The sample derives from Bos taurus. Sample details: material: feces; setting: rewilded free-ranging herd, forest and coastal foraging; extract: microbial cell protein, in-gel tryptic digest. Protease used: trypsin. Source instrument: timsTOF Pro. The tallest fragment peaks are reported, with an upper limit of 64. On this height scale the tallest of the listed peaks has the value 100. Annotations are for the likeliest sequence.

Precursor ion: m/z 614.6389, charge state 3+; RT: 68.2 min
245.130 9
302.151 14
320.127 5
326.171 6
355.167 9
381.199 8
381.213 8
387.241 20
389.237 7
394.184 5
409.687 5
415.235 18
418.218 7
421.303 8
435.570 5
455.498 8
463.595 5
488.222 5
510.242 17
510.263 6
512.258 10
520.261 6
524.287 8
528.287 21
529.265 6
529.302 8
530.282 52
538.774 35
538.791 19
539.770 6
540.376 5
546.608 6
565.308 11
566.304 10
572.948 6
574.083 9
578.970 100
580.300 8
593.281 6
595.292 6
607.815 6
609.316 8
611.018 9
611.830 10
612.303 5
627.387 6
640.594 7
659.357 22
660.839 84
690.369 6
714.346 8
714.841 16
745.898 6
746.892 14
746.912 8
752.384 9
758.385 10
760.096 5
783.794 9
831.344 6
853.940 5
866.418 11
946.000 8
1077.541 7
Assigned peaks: none made
Best candidate: no peptide assigned